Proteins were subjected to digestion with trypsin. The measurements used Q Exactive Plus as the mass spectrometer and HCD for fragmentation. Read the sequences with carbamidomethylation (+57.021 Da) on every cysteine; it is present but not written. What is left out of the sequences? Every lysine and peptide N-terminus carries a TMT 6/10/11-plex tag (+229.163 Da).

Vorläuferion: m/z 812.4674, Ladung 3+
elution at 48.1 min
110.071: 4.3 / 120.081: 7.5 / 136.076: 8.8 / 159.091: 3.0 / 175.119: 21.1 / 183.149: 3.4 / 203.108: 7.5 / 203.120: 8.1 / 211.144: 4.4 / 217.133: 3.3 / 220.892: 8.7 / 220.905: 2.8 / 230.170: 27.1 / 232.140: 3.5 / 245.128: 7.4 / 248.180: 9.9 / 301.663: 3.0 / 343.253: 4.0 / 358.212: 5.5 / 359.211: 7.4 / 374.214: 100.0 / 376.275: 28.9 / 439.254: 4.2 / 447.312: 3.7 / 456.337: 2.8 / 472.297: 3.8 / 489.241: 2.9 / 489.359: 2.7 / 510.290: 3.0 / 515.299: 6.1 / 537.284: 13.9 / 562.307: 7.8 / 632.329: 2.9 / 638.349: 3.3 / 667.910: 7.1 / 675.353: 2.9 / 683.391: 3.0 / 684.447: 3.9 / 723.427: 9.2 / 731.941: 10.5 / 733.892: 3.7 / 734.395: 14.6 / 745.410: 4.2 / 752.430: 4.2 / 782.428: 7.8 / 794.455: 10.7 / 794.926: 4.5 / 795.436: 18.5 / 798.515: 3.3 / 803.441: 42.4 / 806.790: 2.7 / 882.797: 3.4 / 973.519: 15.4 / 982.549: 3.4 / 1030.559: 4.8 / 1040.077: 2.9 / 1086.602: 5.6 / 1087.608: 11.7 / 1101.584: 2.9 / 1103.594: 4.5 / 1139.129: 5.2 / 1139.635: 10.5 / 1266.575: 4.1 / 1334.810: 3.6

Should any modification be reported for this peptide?
The answer is no.

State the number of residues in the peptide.
14 residues long.

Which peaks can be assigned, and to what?
120.081: imm F
230.170: whole tag
358.212: PFI internal
359.211: b1
376.275: y1
472.297: b2
632.329: b3
667.910: y7++
723.427: y8-NH3++
731.941: y8++
745.410: b4
806.790: parent-NH3+++
973.519: b6
982.549: y12++
1030.559: b13++
1101.584: b7
1334.810: y7

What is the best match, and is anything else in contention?
EICLLDQPFIKEDK - 0.99